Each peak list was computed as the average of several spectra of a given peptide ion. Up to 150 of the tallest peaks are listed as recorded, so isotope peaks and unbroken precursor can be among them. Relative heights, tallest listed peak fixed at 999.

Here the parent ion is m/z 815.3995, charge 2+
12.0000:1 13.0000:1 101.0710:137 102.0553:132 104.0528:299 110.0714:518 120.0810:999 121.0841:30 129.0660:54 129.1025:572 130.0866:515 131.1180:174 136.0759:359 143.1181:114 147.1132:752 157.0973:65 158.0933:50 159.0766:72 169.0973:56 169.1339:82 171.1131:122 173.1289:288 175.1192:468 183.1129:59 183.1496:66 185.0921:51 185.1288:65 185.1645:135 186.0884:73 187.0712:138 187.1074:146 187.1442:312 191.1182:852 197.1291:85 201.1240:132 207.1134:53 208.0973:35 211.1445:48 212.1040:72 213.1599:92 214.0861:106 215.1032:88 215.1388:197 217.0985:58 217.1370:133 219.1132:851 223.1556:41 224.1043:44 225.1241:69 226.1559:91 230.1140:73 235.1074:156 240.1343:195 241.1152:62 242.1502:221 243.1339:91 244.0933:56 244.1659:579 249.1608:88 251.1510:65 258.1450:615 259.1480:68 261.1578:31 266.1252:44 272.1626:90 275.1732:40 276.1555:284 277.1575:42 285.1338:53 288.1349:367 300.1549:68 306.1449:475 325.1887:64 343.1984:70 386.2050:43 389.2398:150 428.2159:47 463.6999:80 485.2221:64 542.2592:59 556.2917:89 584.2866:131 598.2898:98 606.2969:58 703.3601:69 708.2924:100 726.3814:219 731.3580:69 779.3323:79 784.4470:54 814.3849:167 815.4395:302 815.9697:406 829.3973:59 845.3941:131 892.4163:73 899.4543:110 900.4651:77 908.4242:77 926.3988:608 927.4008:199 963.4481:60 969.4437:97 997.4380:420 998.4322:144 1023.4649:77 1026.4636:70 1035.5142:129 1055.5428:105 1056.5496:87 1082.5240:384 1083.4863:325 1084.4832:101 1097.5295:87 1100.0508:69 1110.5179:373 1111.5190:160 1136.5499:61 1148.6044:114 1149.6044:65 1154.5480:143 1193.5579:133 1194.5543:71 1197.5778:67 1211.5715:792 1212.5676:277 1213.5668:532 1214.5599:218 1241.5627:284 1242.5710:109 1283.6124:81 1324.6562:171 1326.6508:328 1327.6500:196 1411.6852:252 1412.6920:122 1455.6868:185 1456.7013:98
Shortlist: {"AFSIGGGQADALMLEK with a sodium ion in place of a proton (+21.982 Da); the site is not settled": "99%"}
Labelled peaks: [(147.1132, "y1 +K"), (276.1555, "y2 +E"), (389.2398, "y3 +L"), (1097.5295, "y10"), (1154.5480, "y11 +G"), (1211.5715, "y12 +G"), (1324.6562, "y13 +I"), (1411.6852, "y14 +S"), (219.1132, "b2 +AF"), (306.1449, "b3 +S"), (926.3988, "b10"), (997.4380, "b11 +A"), (1110.5179, "b12 +L"), (1241.5627, "b13 +M"), (129.1025, "y1-H2O"), (130.0866, "y1-NH3"), (258.1450, "y2-H2O"), (1136.5499, "y11-H2O"), (1193.5579, "y12-H2O"), (288.1349, "b3-H2O"), (191.1182, "a2"), (969.4437, "a11"), (1082.5240, "a12"), (1213.5668, "a13"), (143.1181, "internal-IG-CO"), (158.0933, "internal-GQ-CO"), (171.1131, "internal-IG"), (173.1289, "internal-SI-CO"), (183.1129, "internal-SI-H2O"), (185.1288, "internal-AL"), (186.0884, "internal-GQ"), (201.1240, "internal-SI"), (207.1134, "internal-FS-CO"), (215.1388, "internal-LE-CO"), (217.0985, "internal-FS-H2O"), (225.1241, "internal-LE-H2O"), (235.1074, "internal-FS"), (243.1339, "internal-LE"), (101.0710, "immonium Q"), (102.0553, "immonium E"), (104.0528, "immonium M"), (120.0810, "immonium F"), (121.0841, "immonium F iso1"), (259.1480, "y2-H2O iso1"), (277.1575, "y2 iso1"), (927.4008, "b10 iso1"), (998.4322, "b11 iso1"), (1111.5190, "b12 iso1"), (1194.5543, "y12-H2O iso1"), (1212.5676, "y12 iso1"), (1214.5599, "a13 iso1"), (1242.5710, "b13 iso1"), (1412.6920, "y14 iso1")]

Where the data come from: Origin (species): Escherichia coli. The data were collected using HCD fragmentation.